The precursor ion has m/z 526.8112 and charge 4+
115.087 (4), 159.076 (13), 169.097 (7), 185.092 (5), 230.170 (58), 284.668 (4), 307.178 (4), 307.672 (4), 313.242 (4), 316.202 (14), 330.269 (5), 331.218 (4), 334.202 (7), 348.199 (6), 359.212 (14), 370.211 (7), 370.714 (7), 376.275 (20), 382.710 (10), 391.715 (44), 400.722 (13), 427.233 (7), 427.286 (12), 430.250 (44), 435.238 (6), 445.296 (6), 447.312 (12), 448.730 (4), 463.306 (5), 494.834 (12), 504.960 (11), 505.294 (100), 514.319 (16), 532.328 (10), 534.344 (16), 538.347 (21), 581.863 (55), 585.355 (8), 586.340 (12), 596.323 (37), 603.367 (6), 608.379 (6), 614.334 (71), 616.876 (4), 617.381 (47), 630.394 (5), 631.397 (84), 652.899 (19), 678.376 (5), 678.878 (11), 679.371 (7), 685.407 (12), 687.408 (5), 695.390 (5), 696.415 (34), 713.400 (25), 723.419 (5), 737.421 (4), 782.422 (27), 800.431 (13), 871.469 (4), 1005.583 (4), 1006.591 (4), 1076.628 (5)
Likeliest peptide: [TMT6plex]-EAPSVSAASSK[TMT6plex]PSAK[TMT6plex]
Confidence: 0.99
PTMs: a TMT 6/10/11-plex tag on the N-terminus, a TMT 6/10/11-plex tag on K11 and a TMT 6/10/11-plex tag on K15; Chemical formula: C83[13C]12H161N20[15N]3O29; Precursor error: +0.6 ppm; Explained intensity: 71%; Order not fixed by the main ion series: P3-S4
Peak identities: int(SA) 159.08, int(AP) 169.10, int(PS) 185.09, cleaved tag 230.17, y4²⁺ 316.20, a1 331.22, b1 359.21, y1 376.28, int(SK[TMT6plex]-H2O) 427.29, b2 430.25, int(SK[TMT6plex]) 445.30, y2 447.31, y5²⁺ 494.83, int(SSK[TMT6plex]-H2O) 514.32, int(SSK[TMT6plex]) 532.33, y3 534.34, y6²⁺ 538.35, y7²⁺ 581.86, a4 586.34, b4-H2O 596.32, int(ASSK[TMT6plex]) 603.37, y8-H2O²⁺ 608.38, b4 614.33, y8²⁺ 617.38, y4 631.40, y9²⁺ 652.90, a5 685.41, y10-H2O²⁺ 687.41, b5-H2O 695.39, y10²⁺ 696.42, b5 713.40, b11²⁺ 737.42, b6-H2O 782.42, b6 800.43, b7 871.47

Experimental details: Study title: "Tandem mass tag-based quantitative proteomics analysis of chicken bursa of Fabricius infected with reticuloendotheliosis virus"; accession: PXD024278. The material is from Gallus gallus. Recorded for this sample: strain: specific-pathogen-free chicken; material: bursa of Fabricius; fraction: 5. Proteins were digested with trypsin. The peptide ions were fragmented by HCD; the mass spectrometer was Q Exactive Plus.